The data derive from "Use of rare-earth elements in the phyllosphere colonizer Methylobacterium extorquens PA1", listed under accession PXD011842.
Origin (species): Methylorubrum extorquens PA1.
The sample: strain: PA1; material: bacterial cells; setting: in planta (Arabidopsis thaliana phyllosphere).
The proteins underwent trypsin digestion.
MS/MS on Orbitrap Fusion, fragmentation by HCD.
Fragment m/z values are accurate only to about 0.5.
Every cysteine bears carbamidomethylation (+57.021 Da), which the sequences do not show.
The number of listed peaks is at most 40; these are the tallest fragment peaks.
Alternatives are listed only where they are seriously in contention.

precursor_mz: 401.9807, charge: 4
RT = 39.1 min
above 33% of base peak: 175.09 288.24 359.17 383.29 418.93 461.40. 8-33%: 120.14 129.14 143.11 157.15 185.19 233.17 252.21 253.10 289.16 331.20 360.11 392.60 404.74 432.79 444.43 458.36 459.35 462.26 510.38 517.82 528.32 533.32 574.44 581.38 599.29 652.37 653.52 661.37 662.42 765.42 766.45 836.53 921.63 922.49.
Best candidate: LFHRPNVGPEVAIR (confidence 0.99)
Precursor mass error: -0.6 ppm
Observed mass: 1603.894 Da
Order taken from the database: L1-N6, P9-E10
Labelled peaks: 120.14 -> imm(F), 157.15 -> y1-H2O, 175.09 -> y1, 233.17 -> a2, 288.24 -> y2, 359.17 -> y3, 360.11 -> y3 M+1, 383.29 -> b6²⁺ or b10³⁺, 432.79 -> b7²⁺, 458.36 -> y4, 459.35 -> y4 M+1, 461.40 -> b8²⁺, 574.44 -> b10²⁺, 765.42 -> b6, 766.45 -> b6 M+1, 921.63 -> b8